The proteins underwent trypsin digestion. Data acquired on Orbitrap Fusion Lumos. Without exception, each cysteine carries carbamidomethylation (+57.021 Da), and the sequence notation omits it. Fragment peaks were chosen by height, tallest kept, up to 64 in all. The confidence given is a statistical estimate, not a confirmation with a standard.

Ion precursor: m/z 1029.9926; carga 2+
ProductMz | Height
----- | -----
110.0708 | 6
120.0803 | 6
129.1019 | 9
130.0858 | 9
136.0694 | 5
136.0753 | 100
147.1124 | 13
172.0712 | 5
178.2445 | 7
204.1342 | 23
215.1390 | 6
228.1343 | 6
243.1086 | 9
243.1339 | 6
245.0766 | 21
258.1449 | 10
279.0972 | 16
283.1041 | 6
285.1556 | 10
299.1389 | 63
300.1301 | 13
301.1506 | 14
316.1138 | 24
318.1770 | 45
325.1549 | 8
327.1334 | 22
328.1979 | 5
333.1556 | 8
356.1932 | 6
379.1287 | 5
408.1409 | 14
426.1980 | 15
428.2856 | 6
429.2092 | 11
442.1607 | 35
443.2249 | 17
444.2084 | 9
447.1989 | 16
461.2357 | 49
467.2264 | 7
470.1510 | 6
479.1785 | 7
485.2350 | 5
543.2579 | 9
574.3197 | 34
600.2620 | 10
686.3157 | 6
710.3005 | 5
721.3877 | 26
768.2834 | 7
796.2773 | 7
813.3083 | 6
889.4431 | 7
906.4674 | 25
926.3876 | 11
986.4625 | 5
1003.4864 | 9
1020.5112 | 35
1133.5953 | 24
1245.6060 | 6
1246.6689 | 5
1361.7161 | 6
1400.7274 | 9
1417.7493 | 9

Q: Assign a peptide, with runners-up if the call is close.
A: {"YYDEAGNLINGQFIE[Methyl]NGK": "90%"}

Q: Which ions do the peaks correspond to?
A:
147.11 → y1
204.13 → y2
318.18 → y3
461.24 → y4
574.32 → y5
721.39 → y6
906.47 → y8
1020.51 → y9
1133.60 → y10
1246.67 → y11
1417.75 → y13
327.13 → b2
442.16 → b3
813.31 → b7
926.39 → b8
129.10 → y1-H2O
130.09 → y1-NH3
301.15 → y3-NH3
443.22 → y4-H2O
444.21 → y4-NH3
889.44 → y8-NH3
1003.49 → y9-NH3
1400.73 → y13-NH3
796.28 → b7-NH3
299.14 → a2
172.07 → internal GN
228.13 → internal NL
243.11 → internal AGN
245.08 → internal DE
279.10 → internal YD
285.16 → internal GNL
300.13 → internal NGQ
316.11 → internal DEA
333.16 → internal GQF
356.19 → internal AGNL
408.14 → internal YDE
447.20 → internal NGQF
479.18 → internal YDEA
120.08 → immonium F
136.08 → immonium Y